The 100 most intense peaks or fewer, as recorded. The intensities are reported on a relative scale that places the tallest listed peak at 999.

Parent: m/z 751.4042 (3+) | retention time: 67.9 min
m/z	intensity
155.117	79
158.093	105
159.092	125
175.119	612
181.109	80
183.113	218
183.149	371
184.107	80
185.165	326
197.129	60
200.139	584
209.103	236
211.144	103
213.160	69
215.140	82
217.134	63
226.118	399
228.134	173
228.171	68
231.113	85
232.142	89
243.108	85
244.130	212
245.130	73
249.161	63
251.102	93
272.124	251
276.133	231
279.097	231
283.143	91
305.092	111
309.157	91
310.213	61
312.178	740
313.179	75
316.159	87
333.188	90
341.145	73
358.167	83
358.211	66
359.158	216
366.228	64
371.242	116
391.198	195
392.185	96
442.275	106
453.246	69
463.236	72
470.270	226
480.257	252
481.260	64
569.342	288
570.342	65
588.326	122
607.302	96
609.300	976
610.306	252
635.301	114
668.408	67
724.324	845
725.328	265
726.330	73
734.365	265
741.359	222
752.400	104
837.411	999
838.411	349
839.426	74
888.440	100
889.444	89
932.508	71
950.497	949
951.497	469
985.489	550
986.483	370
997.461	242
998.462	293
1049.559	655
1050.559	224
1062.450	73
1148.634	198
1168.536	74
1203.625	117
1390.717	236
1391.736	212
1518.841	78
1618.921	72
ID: DKDYIVKGGQVVIIDEFTGR (confidence 99%)
PTMs: none; Chemical formula: C101H162N26O32; Monoisotopic mass: 2251.1848 Da; Bond coverage: 15 of 19; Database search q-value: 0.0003; Measured neutral mass: 2251.191 Da; Order not fixed by the main ion series: D1-K2, Y4-I5, G8-Q10
Annotated peaks: 158.093 -> y1-NH3+, 175.119 -> y1+, 185.165 -> internal IV-CO, 200.139 -> internal QV-CO, 213.160 -> internal IV, 226.118 -> b2-H2O+, 228.134 -> internal QV, 228.171 -> internal VK, 232.142 -> y2+, 243.108 -> internal GGQ, 244.130 -> b2+, 251.102 -> internal DY-CO, 279.097 -> internal DY, 316.159 -> y3-NH3+, 333.188 -> y3+, 341.145 -> b3-H2O+, 359.158 -> b3+, 392.185 -> internal DYI, 463.236 -> y4-NH3+, 480.257 -> y4+, 481.260 -> y4+ isotope, 609.300 -> y5+, 610.306 -> y5+ isotope, 635.301 -> b5+, 724.324 -> y6+, 725.328 -> y6+ isotope, 726.330 -> y6+ 2nd isotope, 734.365 -> b6+, 837.411 -> y7+, 838.411 -> y7+ isotope, 950.497 -> y8+, 951.497 -> y8+ isotope, 1049.559 -> y9+, 1050.559 -> y9+ isotope, 1148.634 -> y10+, 1203.625 -> b11+, 1390.717 -> y13+, 1518.841 -> y14+

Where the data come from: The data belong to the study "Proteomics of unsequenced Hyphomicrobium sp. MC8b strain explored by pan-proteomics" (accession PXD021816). Source species: Hyphomicrobium sp. MC8b. The sample: strain: MC8b; material: cells; medium: mineral minimal medium; time: exponential phase; genome: PRJEB40967. Proteolysis was carried out with trypsin. These spectra were measured on Q Exactive HF.